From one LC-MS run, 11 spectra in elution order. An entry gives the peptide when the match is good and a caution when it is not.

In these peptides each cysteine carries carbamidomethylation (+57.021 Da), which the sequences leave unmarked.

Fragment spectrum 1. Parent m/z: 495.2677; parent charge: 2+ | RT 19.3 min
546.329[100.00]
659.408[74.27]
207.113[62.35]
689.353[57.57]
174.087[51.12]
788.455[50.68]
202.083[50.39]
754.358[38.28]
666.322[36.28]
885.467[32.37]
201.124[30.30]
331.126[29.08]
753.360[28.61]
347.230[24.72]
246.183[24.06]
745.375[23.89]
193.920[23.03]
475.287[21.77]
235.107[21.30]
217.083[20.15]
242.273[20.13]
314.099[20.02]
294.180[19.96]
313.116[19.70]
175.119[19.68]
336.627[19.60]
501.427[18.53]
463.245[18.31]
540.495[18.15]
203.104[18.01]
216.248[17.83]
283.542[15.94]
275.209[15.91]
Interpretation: NSEIAQTVK [confident]
Calculated monoisotopic mass: 988.5189 Da
Identified fragments: 174.087 = a_2 | 201.124 = TV internal | 202.083 = b_2 | 217.083 = SE internal | 246.183 = y_2 | 313.116 = b_3-18 | 314.099 = b_3-17 | 331.126 = b_3 | 347.230 = y_3 | 475.287 = y_4 | 546.329 = y_5 | 659.408 = y_6 | 788.455 = y_7

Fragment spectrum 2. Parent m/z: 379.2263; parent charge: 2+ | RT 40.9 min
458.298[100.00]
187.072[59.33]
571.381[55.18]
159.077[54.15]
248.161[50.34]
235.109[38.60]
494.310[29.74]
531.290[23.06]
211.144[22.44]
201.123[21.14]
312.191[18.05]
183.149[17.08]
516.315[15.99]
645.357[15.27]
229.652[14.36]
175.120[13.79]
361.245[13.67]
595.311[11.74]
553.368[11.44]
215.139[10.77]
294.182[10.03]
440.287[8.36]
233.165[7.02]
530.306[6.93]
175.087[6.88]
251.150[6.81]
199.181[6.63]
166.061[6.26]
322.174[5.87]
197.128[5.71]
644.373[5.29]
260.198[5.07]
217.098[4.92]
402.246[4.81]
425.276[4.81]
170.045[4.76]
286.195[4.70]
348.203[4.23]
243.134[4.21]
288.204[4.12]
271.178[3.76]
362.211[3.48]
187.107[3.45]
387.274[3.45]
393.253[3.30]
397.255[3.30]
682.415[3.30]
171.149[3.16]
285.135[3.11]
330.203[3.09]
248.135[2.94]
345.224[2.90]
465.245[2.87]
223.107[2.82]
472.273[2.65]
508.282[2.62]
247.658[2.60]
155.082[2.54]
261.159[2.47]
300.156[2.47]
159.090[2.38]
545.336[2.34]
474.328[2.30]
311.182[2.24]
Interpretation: GELPLTK [confident]
Calculated monoisotopic mass: 756.4382 Da
Identified fragments: 159.077 = a_2 | 183.149 = LP-28 internal | 187.072 = b_2 | 197.128 = LT-18 internal | 211.144 = LP internal | 215.139 = LT internal | 229.652 = y_4^2 | 243.134 = EL internal | 248.161 = y_2 | 286.195 = y_5^2 | 294.182 = PLT-18 internal | 300.156 = b_3 | 312.191 = PLT internal | 361.245 = y_3 | 425.276 = LPLT internal | 440.287 = y_4-18 | 458.298 = y_4 | 553.368 = y_5-18 | 571.381 = y_5 | 682.415 = y_6-18

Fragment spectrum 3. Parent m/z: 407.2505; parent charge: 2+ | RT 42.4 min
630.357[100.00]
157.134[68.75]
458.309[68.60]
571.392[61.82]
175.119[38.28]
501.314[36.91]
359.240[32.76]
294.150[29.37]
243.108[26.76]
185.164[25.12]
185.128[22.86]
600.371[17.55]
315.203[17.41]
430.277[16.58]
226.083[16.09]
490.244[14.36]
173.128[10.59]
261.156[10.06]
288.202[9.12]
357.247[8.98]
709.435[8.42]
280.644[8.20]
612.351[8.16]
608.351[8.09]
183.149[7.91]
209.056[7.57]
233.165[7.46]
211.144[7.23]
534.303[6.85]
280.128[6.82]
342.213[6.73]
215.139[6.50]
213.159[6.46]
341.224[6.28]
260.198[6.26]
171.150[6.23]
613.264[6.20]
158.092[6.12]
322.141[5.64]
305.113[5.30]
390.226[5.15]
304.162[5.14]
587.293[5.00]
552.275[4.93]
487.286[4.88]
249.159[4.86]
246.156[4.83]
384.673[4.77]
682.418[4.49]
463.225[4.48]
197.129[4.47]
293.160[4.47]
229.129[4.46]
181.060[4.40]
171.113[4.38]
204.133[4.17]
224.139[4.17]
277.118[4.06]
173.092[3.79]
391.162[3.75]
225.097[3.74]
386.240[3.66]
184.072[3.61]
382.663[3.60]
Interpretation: NQIVAIR [confident]
Calculated monoisotopic mass: 812.4868 Da
Identified fragments: 158.092 = y_1-17 | 175.119 = y_1 | 225.097 = b_2-18 | 226.083 = b_2-17 | 243.108 = b_2 | 288.202 = y_2 | 342.213 = y_3-17 | 359.240 = y_3 | 458.309 = y_4 | 571.392 = y_5 | 682.418 = y_6-17

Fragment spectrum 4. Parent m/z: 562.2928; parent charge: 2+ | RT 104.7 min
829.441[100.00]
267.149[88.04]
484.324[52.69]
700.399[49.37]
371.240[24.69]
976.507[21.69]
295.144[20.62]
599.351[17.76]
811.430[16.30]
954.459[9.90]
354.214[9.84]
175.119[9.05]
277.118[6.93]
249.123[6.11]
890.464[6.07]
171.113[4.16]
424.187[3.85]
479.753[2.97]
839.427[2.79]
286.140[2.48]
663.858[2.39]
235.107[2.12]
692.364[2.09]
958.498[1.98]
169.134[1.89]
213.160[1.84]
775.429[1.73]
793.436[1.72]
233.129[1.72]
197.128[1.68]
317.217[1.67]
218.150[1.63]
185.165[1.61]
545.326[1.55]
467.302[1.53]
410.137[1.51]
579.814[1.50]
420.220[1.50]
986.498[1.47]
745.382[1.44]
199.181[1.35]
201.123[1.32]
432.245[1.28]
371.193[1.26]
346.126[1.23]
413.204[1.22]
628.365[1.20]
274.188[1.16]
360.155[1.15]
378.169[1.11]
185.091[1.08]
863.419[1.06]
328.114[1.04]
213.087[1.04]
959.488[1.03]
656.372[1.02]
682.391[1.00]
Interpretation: FFETDLPVR [confident]
Calculated monoisotopic mass: 1122.5710 Da
Identified fragments: 169.134 = PV-28 internal | 175.119 = y_1 | 197.128 = PV internal | 249.123 = FE-28 internal | 267.149 = a_2 | 274.188 = y_2 | 277.118 = FE internal | 295.144 = b_2 | 328.114 = ETD-18 internal | 346.126 = ETD internal | 354.214 = y_3-17 | 360.155 = FET-18 internal | 371.240 = y_3 | 378.169 = FET internal | 424.187 = b_3 | 467.302 = y_4-17 | 479.753 = y_8-18^2 | 484.324 = y_4 | 599.351 = y_5 | 682.391 = y_6-18 | 700.399 = y_6 | 811.430 = y_7-18 | 829.441 = y_7 | 958.498 = y_8-18 | 959.488 = y_8-17 | 976.507 = y_8

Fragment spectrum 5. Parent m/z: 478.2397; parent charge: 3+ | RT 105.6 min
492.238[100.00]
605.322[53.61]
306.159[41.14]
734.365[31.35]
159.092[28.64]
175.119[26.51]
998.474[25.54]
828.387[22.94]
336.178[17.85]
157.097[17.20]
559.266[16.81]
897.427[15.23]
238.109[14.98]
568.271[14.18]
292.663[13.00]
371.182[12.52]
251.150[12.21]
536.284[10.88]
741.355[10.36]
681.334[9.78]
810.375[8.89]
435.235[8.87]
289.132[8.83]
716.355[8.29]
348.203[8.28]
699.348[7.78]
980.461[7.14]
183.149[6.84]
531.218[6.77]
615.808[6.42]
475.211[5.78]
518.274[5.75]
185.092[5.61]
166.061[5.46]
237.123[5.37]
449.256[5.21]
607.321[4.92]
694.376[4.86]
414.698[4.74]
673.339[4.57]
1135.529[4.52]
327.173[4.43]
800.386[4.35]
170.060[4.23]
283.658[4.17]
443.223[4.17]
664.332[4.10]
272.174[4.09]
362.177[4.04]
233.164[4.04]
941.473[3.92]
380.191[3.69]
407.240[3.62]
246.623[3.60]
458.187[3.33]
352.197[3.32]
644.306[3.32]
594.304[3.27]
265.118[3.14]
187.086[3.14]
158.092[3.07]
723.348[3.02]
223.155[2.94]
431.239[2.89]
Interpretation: SPIHTYELWMR [confident]
Calculated monoisotopic mass: 1431.6969 Da
Identified fragments: 157.097 = a_2 | 158.092 = y_1-17 | 159.092 = immonium W | 175.119 = y_1 | 185.092 = b_2 | 223.155 = IH-28 internal | 237.123 = TY-28 internal | 238.109 = y_3-17^2 | 246.623 = y_3^2 | 251.150 = IH internal | 265.118 = TY internal | 289.132 = y_2-17 | 306.159 = y_2 | 348.203 = PIH internal | 352.197 = IHT internal | 407.240 = a_4 | 414.698 = b_7^2 | 435.235 = b_4 | 475.211 = y_3-17 | 492.238 = y_3 | 518.274 = b_5-18 | 531.218 = HTYE internal | 536.284 = b_5 | 559.266 = y_8-18^2 | 568.271 = y_8^2 | 605.322 = y_4 | 615.808 = y_9-18^2 | 664.332 = y_10-18^2 | 673.339 = y_10^2 | 681.334 = b_6-18 | 699.348 = b_6 | 716.355 = y_5-18 | 734.365 = y_5 | 741.355 = PIHTYE internal | 810.375 = b_7-18 | 828.387 = b_7 | 897.427 = y_6 | 941.473 = b_8 | 980.461 = y_7-18 | 998.474 = y_7 | 1135.529 = y_8

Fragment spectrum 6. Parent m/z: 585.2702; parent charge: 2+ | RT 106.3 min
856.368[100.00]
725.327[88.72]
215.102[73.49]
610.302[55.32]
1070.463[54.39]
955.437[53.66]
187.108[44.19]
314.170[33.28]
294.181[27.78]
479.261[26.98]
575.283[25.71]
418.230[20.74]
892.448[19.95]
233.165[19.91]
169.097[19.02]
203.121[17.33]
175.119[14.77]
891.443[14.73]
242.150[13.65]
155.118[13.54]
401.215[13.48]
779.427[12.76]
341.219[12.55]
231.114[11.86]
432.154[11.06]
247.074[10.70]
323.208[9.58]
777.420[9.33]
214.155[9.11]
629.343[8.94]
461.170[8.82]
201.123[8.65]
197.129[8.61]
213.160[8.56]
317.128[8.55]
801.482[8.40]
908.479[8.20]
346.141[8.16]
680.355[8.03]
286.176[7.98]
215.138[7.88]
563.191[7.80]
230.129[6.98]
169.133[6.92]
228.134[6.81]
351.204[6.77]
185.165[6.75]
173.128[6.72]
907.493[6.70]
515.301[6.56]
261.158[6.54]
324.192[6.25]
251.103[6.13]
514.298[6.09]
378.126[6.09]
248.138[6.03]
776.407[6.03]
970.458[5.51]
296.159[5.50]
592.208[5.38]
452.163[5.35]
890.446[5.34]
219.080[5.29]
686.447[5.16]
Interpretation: VDVMDMGQFK [confident]
Calculated monoisotopic mass: 1168.5257 Da
Identified fragments: 187.108 = a_2 | 203.121 = VM-28 internal | 215.102 = b_2 | 219.080 = MD-28 internal | 231.114 = VM internal | 247.074 = MD internal | 286.176 = a_3 | 294.181 = y_2 | 296.159 = b_3-18 | 314.170 = b_3 | 317.128 = MGQ internal | 346.141 = DVM internal | 432.154 = DMGQ internal | 461.170 = DVMD internal | 479.261 = y_4 | 610.302 = y_5 | 725.327 = y_6 | 856.368 = y_7 | 955.437 = y_8 | 1070.463 = y_9

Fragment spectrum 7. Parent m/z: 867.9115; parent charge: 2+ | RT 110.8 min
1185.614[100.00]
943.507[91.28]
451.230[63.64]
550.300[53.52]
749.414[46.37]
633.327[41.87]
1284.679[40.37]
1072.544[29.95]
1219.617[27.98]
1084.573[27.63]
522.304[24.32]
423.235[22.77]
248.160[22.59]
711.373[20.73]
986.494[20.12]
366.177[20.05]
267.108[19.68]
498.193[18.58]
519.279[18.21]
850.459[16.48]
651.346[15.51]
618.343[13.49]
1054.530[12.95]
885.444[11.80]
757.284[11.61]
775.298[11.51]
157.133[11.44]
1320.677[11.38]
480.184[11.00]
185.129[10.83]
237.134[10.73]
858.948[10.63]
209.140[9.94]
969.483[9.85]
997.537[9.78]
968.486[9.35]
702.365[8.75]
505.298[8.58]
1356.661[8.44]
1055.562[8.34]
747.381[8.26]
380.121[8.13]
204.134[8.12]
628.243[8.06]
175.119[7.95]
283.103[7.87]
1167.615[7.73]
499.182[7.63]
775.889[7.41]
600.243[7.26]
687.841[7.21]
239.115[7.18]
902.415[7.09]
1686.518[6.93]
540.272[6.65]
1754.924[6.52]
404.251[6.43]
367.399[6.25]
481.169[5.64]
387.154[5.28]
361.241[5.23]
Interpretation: EGNNTFEPVEVDLSGK [confident]
Calculated monoisotopic mass: 1733.8108 Da
Identified fragments: 204.134 = y_2 | 283.103 = b_3-18 | 404.251 = y_4 | 498.193 = b_5-18 | 499.182 = b_5-17 | 519.279 = y_5 | 618.343 = y_6 | 747.381 = y_7 | 775.298 = b_7-17 | 943.507 = y_9 | 1054.530 = y_10-18 | 1072.544 = y_10 | 1219.617 = y_11 | 1320.677 = y_12
Likely co-fragmented peptide: AIEHVTSFTPFGSITK (2+), giving 185.129 = b_2 | 248.160 = y_2 | 361.241 = y_3 | 451.230 = b_4 | 505.298 = y_5 | 550.300 = b_5 | 651.346 = b_6 | 749.414 = y_7 | 850.459 = y_8 | 885.444 = b_8 | 986.494 = b_9 | 997.537 = y_9 | 1185.614 = y_11 | 1284.679 = y_12

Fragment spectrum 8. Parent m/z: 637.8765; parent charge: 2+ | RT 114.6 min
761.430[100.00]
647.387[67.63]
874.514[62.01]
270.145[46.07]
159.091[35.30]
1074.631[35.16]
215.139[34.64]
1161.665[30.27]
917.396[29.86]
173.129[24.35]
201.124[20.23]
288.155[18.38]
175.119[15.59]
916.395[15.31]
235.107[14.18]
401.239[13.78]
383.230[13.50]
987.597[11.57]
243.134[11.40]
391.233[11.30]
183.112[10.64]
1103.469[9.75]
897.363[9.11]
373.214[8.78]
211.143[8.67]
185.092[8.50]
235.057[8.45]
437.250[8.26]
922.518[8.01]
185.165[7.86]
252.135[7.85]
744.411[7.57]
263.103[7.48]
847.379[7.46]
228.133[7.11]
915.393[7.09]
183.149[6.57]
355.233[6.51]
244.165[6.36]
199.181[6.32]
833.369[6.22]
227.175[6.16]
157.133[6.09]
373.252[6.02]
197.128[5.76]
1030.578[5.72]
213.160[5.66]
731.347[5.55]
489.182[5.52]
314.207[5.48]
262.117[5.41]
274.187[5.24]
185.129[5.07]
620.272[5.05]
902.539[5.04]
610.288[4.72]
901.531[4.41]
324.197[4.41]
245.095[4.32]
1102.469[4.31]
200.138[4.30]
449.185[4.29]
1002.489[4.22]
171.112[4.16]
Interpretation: ISSLINPIYVR [confident]
Calculated monoisotopic mass: 1273.7394 Da
Identified fragments: 173.129 = a_2 | 175.119 = y_1 | 183.112 = b_2-18 | 183.149 = PI-28 internal | 199.181 = LI-28 internal | 200.138 = IN-28 internal | 201.124 = b_2 | 211.143 = PI internal | 227.175 = LI internal | 228.133 = IN internal | 270.145 = b_3-18 | 274.187 = y_2 | 288.155 = b_3 | 314.207 = SLI internal | 324.197 = y_5^2 | 383.230 = b_4-18 | 401.239 = b_4 | 437.250 = y_3 | 647.387 = y_5 | 744.411 = y_6-17 | 761.430 = y_6 | 874.514 = y_7 | 987.597 = y_8 | 1074.631 = y_9 | 1161.665 = y_10

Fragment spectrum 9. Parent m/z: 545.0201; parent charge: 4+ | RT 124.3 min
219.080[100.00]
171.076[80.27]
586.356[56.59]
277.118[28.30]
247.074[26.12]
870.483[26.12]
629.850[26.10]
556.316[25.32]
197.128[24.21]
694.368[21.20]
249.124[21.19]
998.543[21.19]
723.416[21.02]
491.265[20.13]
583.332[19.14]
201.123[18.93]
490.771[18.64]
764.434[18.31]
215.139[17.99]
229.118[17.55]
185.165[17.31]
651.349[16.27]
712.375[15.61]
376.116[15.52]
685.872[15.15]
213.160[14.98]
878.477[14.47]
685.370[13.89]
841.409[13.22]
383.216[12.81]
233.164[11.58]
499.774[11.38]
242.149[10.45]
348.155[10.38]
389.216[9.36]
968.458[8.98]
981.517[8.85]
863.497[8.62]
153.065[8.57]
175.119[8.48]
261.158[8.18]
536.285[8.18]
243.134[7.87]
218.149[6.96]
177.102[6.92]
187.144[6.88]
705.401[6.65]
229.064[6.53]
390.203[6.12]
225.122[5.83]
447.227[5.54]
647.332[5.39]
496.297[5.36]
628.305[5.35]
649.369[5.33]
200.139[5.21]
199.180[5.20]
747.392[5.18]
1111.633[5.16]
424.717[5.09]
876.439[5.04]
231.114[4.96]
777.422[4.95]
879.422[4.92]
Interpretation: FEAVLFTNLSQDHLDYHK [possible]
Identified fragments: 249.124 = a_2 | 277.118 = b_2 | 348.155 = b_3 | 447.227 = b_4 | 628.305 = y_10^2
Likely co-fragmented peptide: DMEFIQFHPTGLAK (3+), giving 218.149 = y_2 | 247.074 = b_2 | 376.116 = b_3 | 586.356 = y_6 | 723.416 = y_7 | 870.483 = y_8 | 998.543 = y_9 | 1111.633 = y_10

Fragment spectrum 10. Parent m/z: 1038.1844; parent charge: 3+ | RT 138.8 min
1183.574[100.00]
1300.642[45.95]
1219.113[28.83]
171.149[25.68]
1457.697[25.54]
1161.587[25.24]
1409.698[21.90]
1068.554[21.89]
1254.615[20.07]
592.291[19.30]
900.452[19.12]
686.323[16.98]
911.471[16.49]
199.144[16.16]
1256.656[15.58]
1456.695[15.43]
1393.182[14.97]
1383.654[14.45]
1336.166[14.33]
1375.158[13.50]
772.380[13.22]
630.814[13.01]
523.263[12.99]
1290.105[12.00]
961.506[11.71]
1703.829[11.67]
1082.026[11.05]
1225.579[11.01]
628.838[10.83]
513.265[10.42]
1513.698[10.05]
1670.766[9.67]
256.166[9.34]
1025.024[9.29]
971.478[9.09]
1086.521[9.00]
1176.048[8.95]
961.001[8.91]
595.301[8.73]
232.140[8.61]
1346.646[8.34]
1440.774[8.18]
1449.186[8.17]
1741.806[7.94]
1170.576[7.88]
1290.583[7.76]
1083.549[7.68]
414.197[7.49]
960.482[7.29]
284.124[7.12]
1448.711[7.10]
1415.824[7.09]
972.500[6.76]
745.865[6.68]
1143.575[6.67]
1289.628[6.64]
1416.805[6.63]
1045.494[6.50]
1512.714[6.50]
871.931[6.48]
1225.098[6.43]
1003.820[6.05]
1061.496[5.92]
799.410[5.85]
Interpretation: VVENAYDWSQVRPEWGLSGNYAFVIGR [probable]
Calculated monoisotopic mass: 3111.5203 Da
Identified fragments: 171.149 = a_2 | 199.144 = b_2 | 232.140 = y_2 | 414.197 = VENA internal | 513.265 = b_5 | 911.471 = y_16^2 | 961.001 = y_17^2 | 961.506 = y_17^2 13C | 1025.024 = y_18^2 | 1068.554 = y_19^2 | 1083.549 = y_10 | 1161.587 = y_20^2 | 1219.113 = y_21^2 | 1300.642 = y_22^2 | 1336.166 = y_23^2 | 1393.182 = y_24^2 | 1448.711 = y_25-18^2 | 1449.186 = y_25-17^2 | 1457.697 = y_25^2

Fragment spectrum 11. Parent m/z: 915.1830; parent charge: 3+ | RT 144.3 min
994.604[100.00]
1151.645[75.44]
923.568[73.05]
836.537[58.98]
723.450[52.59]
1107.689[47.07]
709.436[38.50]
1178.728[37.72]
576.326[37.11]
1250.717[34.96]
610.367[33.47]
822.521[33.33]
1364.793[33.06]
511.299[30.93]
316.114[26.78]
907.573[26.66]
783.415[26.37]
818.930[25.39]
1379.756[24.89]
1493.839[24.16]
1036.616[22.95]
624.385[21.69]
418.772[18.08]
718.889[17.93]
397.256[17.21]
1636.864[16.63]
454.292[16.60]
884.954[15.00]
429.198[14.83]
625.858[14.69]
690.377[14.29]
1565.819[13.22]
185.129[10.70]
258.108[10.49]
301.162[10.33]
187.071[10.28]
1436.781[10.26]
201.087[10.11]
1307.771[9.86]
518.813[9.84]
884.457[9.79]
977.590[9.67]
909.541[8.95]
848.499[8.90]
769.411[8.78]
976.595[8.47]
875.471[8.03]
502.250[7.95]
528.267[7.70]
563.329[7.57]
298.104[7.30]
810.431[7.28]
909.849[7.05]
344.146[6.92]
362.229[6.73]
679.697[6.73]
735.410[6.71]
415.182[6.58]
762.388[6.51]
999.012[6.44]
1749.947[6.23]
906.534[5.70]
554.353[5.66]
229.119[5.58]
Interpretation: SGRPLLVIAEDVEGEALATLVVNHIK [confident]
Calculated monoisotopic mass: 2742.5280 Da
Identified fragments: 185.129 = IA internal | 187.071 = EG internal | 201.087 = AE internal | 229.119 = VE internal | 258.108 = GEA internal | 298.104 = AED-18 internal | 301.162 = b_3 | 316.114 = AED internal | 344.146 = EDV internal | 362.229 = b_7^2 | 397.256 = y_3 | 415.182 = AEDV internal | 418.772 = b_8^2 | 429.198 = IAED internal | 454.292 = b_9^2 | 511.299 = b_5 | 518.813 = b_10^2 | 554.353 = y_10^2 | 576.326 = b_11^2 | 610.367 = y_5 | 624.385 = b_6 | 625.858 = b_12^2 | 690.377 = b_13^2 | 709.436 = y_6 | 718.889 = b_14^2 | 723.450 = b_7 | 783.415 = b_15^2 | 818.930 = b_16^2 | 822.521 = y_7 | 836.537 = b_8 | 875.471 = b_17^2 | 906.534 = y_8-17 | 907.573 = b_9 | 923.568 = y_8 | 976.595 = y_9-18 | 977.590 = y_9-17 | 994.604 = y_9 | 1036.616 = b_10 | 1107.689 = y_10 | 1151.645 = b_11 | 1178.728 = y_11 | 1250.717 = b_12 | 1307.771 = y_12 | 1364.793 = y_13 | 1379.756 = b_13 | 1436.781 = b_14 | 1493.839 = y_14 | 1565.819 = b_15 | 1636.864 = b_16 | 1749.947 = b_17

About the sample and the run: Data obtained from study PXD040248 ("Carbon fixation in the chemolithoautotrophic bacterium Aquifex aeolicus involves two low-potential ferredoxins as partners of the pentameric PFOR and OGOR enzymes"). This sample is of Aquifex aeolicus origin. The digest was prepared with trypsin. MS/MS on Q Exactive, fragmentation by HCD.